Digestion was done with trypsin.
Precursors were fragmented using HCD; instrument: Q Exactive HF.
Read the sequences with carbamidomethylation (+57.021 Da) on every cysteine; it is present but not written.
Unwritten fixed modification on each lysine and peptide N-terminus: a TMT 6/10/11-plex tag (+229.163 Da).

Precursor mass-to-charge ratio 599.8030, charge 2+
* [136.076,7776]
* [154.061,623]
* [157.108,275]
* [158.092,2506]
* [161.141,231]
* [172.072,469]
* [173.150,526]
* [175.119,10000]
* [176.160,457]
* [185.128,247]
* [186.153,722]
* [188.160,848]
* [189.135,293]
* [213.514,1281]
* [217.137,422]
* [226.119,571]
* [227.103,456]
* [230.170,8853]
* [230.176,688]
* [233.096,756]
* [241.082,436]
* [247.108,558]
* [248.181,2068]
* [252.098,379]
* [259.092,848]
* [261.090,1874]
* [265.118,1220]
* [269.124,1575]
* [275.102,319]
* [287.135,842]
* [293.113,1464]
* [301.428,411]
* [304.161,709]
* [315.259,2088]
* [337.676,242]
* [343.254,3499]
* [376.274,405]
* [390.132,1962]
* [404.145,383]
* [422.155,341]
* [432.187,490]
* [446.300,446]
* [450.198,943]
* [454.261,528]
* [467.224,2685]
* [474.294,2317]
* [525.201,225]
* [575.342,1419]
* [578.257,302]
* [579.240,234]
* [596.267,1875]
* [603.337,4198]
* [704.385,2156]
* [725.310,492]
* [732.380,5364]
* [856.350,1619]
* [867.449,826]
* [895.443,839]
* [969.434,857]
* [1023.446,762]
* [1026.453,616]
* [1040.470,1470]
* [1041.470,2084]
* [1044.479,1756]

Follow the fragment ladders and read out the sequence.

Charge 2+ and m/z 599.8030 put the neutral mass of the precursor at 1197.591 Da.

y-ion series, C-terminus onward, starting at 19.018 (water plus a proton):
y1 175.119: +156.101 = R
y2 304.161: +129.042 = E
y3 467.224: +163.063 = Y
y4 596.267: +129.043 = E
y5 725.310: +129.043 = E
y6 856.350: +131.040 = M
Last y -> MH+ (whole peptide): 342.25 = L/I with the terminal +229.16

Starting from a proton (1.007), the b series reads from the N-terminus:
b1 343.254: +342.247 = L/I with the terminal +229.16
b2 474.294: +131.040 = M
b3 603.337: +129.043 = E
b4 732.380: +129.043 = E
b5 895.443: +163.063 = Y
From the final b ion to the full peptide (MH+, water subtracted): 285.15 = possibly E + R, or V + W (order not shown)

The matching sequence is LMEEYER, which has a calculated mass of 1197.590 Da. The masses do not tell L from I, so that choice is not read from the ladders.

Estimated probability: 99%
Matched peaks: 136.076: imm. Y, 157.108: y1-H2O, 158.092: y1-NH3, 175.119: y1, 230.170: whole tag, 233.096: internal ME-CO, 241.082: internal EE-H2O, 259.092: internal EE, 261.090: internal ME, 265.118: internal EY-CO, 275.102: internal EY-H2O, 287.135: y2-NH3, 293.113: internal EY, 304.161: y2, 315.259: a1, 343.254: b1, 390.132: internal MEE, 404.145: internal EEY-H2O, 422.155: internal EEY, 446.300: a2, 450.198: y3-NH3, 467.224: y3, 474.294: b2, 575.342: a3, 578.257: y4-H2O, 579.240: y4-NH3, 596.267: y4, 603.337: b3, 704.385: a4, 725.310: y5, 732.380: b4, 856.350: y6, 867.449: a5, 895.443: b5